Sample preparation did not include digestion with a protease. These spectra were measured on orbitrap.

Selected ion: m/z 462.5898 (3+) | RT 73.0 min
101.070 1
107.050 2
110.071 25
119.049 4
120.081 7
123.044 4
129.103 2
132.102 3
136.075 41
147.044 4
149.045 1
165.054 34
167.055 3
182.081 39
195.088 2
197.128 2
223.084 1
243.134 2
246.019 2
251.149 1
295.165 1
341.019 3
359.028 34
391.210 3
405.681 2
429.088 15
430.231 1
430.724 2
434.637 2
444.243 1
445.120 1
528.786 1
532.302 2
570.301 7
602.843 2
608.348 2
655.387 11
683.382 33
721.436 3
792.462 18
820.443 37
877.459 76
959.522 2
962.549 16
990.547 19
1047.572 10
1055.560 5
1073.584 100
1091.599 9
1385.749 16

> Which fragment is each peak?
182.081 y1 +Y, 295.165 y2 +L, 570.301 b5, 683.382 b6 +L, 820.443 b7 +H, 877.459 b8 +G, 990.547 b9 +L, 1091.599 b10 +T, 602.843 b11^2 +L, 120.081 b2-NH3^2, 430.231 b8-H2O^2, 430.724 b8-NH3^2, 1073.584 b10-H2O, 655.387 a6, 962.549 a9, 1385.749 precursor, 195.088 internal HG, 251.149 internal LH, 110.071 imm. H, 136.075 imm. Y

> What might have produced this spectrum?
RVEANLHGLTLY, secure